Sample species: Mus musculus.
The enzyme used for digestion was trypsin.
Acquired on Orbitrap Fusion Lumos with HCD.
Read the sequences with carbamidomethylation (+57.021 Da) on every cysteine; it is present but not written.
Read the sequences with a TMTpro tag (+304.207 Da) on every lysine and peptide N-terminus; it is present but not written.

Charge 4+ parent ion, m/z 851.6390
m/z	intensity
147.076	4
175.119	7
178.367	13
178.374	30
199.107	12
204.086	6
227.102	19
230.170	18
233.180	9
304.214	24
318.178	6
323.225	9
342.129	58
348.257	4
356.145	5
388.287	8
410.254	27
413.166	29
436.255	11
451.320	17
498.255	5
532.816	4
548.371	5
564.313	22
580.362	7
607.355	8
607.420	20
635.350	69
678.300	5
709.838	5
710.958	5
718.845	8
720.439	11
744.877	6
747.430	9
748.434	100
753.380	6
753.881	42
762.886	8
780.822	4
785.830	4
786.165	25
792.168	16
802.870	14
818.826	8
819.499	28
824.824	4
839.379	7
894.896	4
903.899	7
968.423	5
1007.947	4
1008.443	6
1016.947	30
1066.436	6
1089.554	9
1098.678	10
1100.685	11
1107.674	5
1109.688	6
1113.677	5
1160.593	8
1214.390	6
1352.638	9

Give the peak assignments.
175.119 (y1+ +R), 607.420 (y2+ +K), 304.214 (y2++), 819.499 (y4+ +PD), 410.254 (y4++), 718.845 (y9++), 710.958 (y15+++), 436.255 (b1+ +M), 564.313 (b2+ +Q), 635.350 (b3+ +A), 748.434 (b4+ +I), 1089.554 (b7+ +PED), 1160.593 (b8+ +A), 709.838 (y9-H2O++), 839.379 (y12-H3PO4++), 903.899 (y13-H3PO4++), 968.423 (y14-H3PO4++), 1016.947 (y15-H3PO4++), 607.355 (a3+), 720.439 (a4+), 199.107 (internal-PE-CO), 227.102 (internal-PE), 342.129 (internal-PED), 356.145 (internal-PEE), 413.166 (internal-PEDA)

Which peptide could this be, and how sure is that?
MQAIPEDAIPEES[+79.9663]GDEDEEDPDKR, high

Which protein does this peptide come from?
Histone deacetylase 1 (Hdac1, O09106), residues 381 to 404.

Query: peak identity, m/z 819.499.
The peak at m/z 819.499 is y4+: the last 4 residues (PDKR), charge 1+.

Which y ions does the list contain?
y1, y2, y4, y9 and y15.